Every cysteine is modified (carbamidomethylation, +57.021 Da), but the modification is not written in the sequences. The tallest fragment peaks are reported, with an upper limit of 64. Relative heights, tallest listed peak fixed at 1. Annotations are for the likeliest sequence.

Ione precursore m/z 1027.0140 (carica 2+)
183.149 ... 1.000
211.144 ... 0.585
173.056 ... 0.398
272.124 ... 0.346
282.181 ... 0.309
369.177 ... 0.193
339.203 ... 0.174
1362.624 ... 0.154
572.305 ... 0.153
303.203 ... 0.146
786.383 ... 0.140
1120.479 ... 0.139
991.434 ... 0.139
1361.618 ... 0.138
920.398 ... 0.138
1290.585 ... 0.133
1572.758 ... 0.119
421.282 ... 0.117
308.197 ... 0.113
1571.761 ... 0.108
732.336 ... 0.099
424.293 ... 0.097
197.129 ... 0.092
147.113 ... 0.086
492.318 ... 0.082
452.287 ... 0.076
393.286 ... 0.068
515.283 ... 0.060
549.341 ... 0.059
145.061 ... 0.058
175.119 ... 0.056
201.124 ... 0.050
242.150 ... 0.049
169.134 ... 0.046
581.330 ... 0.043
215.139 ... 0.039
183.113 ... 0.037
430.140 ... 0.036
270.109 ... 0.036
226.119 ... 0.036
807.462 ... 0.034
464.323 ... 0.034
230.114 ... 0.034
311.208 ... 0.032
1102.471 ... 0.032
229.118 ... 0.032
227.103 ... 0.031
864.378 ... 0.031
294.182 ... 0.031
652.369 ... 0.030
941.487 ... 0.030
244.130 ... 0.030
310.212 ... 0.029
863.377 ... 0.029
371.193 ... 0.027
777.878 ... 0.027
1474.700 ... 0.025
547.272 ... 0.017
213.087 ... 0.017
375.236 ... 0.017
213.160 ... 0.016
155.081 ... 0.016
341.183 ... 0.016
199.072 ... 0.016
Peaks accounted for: {"y_1 +K": 147.113, "y_3 +GV": 303.203, "y_5 +PD": 515.283, "y_6 +G": 572.305, "y_7 +C": 732.336, "y_8 +M": 863.377, "y_9 +G": 920.398, "y_10 +A": 991.434, "y_11 +E": 1120.479, "y_13 +GI": 1290.585, "y_14 +A": 1361.618, "y_15 +I": 1474.700, "y_16 +P": 1571.761, "y_16++": 786.383, "b_1 +[Carbamyl]-E": 173.056, "b_2 +V": 272.124, "b_3 +P": 369.177, "y_11-H2O": 1102.471, "a_1": 145.061, "a_2": 244.130, "a_3": 341.183, "internal IAG": 242.150, "internal GPD": 270.109, "internal PIA": 282.181, "internal PLP": 308.197, "internal VPL": 310.212, "internal PIAG": 339.203, "internal AGIE": 371.193, "internal PLPI": 421.282, "internal CGPD": 430.140, "internal PIAGI": 452.287, "internal PLPIA": 492.318, "internal PLPIAG": 549.341, "internal PIAGIE": 581.330, "y_8 M+1": 864.378, "y_14 M+1": 1362.624, "y_16 M+1": 1572.758}
Top candidate: [Carbamyl]-EVPLPIAGIEAGMCGPDGVK
Match confidence: high
Molecular formula: C88H145N23O29S2
Mass error: +5.6 ppm
Intensity explained: 62%
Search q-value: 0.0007

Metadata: The digestion used trypsin. Acquisition details: instrument Q Exactive, fragmentation HCD.